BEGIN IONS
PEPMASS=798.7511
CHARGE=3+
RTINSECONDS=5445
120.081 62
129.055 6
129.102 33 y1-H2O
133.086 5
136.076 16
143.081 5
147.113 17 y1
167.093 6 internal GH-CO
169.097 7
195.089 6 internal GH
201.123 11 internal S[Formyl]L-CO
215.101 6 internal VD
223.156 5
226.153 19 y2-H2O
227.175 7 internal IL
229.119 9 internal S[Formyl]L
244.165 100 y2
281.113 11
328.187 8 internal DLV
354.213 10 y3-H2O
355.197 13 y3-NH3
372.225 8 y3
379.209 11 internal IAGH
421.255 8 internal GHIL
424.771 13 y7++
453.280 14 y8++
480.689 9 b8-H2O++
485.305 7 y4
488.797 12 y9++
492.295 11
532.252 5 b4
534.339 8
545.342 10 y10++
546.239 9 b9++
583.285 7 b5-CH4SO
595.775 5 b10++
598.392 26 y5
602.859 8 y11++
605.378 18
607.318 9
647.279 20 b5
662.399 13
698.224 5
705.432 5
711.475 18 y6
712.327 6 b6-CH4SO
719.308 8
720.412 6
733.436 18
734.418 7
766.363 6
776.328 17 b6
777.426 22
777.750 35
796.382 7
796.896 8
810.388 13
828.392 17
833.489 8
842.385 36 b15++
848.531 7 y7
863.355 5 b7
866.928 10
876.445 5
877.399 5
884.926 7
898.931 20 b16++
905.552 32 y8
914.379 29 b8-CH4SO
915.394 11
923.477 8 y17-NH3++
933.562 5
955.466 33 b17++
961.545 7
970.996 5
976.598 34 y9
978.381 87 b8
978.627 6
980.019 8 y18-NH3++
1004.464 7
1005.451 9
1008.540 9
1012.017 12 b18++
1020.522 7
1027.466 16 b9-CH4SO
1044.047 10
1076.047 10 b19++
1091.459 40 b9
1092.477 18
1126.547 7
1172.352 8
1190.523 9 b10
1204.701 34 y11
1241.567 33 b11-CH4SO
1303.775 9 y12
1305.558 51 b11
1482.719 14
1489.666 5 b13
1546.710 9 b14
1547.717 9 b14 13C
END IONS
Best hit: M[Oxidation]RS[Formyl]LDESDLVDIAGHILLQPK (weak) / [Formyl]-M[Oxidation]RSLDESDLVDIAGHILLQPK (very weak)
The fragments leave the site open.

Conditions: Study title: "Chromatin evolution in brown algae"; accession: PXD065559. Proteolysis was carried out with trypsin. Fragmentation = HCD.